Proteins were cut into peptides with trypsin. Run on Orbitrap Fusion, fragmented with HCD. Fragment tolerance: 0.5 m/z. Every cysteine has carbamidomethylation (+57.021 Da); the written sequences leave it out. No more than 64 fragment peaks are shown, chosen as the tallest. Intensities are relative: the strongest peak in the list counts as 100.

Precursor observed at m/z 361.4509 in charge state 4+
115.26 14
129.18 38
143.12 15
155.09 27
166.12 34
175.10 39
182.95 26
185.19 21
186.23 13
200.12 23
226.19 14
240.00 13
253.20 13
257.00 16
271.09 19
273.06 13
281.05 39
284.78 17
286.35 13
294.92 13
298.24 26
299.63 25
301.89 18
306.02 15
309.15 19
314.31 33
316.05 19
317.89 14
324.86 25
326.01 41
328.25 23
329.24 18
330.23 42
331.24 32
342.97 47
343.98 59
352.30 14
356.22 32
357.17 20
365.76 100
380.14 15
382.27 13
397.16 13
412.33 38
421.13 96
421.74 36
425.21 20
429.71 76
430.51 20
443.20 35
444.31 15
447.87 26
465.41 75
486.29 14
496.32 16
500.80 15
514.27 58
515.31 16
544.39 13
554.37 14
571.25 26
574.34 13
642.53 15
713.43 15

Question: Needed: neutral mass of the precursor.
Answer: Neutral mass: 1441.774 Da; formula: (m/z − 1.00728) × 4.

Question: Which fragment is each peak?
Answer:
129.18: b3^2
166.12: y2^2
175.10: y1
330.23: y5^2
331.24: y2
356.22: b4
365.76: y6^2
425.21: b5-H2O
429.71: y7^2
443.20: b5
444.31: b5 13C
465.41: y8^2
486.29: a6
496.32: b6-H2O
500.80: y9^2
514.27: b6
515.31: b6 13C
544.39: y10^2
571.25: y4-NH3

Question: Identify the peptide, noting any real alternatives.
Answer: KGAVSAAQAAQERR [99%]

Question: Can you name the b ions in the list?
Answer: b3, b4, b5 and b6.